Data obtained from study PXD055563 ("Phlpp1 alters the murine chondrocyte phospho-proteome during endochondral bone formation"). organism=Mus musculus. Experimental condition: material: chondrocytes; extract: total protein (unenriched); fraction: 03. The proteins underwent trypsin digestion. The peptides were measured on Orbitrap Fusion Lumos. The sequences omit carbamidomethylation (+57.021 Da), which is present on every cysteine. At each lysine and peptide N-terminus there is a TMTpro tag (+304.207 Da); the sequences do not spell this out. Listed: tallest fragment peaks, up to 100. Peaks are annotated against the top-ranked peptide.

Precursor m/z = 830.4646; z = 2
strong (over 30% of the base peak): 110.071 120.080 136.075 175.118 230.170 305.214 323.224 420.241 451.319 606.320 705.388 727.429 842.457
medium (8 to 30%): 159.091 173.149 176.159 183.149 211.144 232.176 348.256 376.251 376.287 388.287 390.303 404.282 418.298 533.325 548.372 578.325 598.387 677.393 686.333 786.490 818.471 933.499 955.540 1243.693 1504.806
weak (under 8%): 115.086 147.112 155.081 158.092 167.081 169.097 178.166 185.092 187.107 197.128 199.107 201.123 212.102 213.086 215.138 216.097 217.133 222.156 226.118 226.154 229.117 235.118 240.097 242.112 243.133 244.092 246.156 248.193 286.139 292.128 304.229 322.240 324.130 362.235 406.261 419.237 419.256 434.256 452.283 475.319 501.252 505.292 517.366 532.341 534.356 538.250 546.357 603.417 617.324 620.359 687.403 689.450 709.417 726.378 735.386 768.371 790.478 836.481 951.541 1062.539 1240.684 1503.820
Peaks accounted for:
ion	m/z
imm. F	120.080
imm. W	159.091
intact tag	305.214
b1	420.241
y1	451.319
a2	578.325
y2	598.387
b2	606.320
a3	677.393
b3	705.388
y3-18	709.417
y3	727.429
a4	790.478
b4	818.471
y4	842.457
b5	933.499
y5	955.540
b6	1062.539
y7	1240.684
Assignment: DWVLN[+0.9840]EFK
Reliability: 0.99
Calculated monoisotopic mass: 1658.9165 Da
Matched intensity: 45%
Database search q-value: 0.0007
Observed mass: 1658.915 Da
Order not fixed by the main ion series: none